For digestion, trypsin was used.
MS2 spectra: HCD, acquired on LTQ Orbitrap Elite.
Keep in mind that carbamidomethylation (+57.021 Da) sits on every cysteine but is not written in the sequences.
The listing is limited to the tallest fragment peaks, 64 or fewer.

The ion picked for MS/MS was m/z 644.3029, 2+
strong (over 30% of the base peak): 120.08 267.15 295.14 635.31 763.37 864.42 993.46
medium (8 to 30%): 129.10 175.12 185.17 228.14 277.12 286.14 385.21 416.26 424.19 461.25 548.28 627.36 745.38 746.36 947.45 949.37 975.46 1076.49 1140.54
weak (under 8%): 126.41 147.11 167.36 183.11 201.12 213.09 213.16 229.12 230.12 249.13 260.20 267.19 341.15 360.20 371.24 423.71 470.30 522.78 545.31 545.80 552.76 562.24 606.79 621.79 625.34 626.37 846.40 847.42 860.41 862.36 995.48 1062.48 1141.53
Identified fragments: 175.12 is y_1 +R; 360.20 is y_3 +GQ; 461.25 is y_4 +T; 548.28 is y_5 +S; 635.31 is y_6 +S; 763.37 is y_7 +Q; 864.42 is y_8 +T; 993.46 is y_9 +E; 1140.54 is y_10 +F; 295.14 is b_2 +FF; 424.19 is b_3 +E; 846.40 is y_8-18; 423.71 is y_8-18^2; 975.46 is y_9-18; 267.15 is a_2; 230.12 is int. TQ; 249.13 is int. FE-28; 277.12 is int. FE; 120.08 is imm. F
Candidates, best first:
#1 FFETQSSTGQR, 0.99
Modified residues: none | Molecular formula: C55H82N16O20 | Explained intensity: 70% | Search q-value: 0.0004 | Order not fixed by the main ion series: G9-Q10